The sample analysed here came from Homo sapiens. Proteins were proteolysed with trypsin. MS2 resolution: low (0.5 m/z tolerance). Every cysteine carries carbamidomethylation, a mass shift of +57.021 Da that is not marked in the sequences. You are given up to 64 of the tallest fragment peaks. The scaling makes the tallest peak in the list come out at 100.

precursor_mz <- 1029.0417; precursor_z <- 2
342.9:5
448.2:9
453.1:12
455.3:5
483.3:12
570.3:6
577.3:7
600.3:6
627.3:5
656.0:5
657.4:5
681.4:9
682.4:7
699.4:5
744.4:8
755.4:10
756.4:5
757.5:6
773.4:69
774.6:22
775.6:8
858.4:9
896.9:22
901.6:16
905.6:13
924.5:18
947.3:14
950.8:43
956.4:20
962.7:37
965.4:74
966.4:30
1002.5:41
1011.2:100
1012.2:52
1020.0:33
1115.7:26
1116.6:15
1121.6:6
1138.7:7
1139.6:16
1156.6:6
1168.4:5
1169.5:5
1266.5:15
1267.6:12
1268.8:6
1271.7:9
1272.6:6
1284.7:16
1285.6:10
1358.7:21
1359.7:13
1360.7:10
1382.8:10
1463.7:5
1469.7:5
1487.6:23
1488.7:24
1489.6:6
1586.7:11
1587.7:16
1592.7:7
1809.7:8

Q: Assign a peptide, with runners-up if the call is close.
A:
- [+42.0106]-DGQKVESGVLTKPVEAETK (prob. 85%)
- anything else (prob. 15%)

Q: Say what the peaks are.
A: 342.9 [b3], 448.2 [y4], 453.1 [b4-18], 570.3 [b5], 577.3 [y5], 627.3 [y12-18^2+], 681.4 [b6-18], 699.4 [b6], 744.4 [y14^2+], 755.4 [y7-18], 773.4 [y7], 858.4 [y16^2+], 901.6 [y8], 905.6 [b17^2+], 924.5 [b9-18], 950.8 [y18^2+], 1002.5 [y9], 1020.0 [parent-18^2+], 1115.7 [y10], 1116.6 [y10 isotope], 1138.7 [b11-18], 1139.6 [b11-17], 1156.6 [b11], 1266.5 [b12-18], 1271.7 [y12], 1272.6 [y12 isotope], 1284.7 [b12], 1285.6 [b12 isotope], 1358.7 [y13], 1359.7 [y13 isotope], 1463.7 [b14-17], 1469.7 [y14-18], 1487.6 [y14], 1488.7 [y14 isotope], 1586.7 [y15], 1592.7 [b15-17], 1809.7 [b17]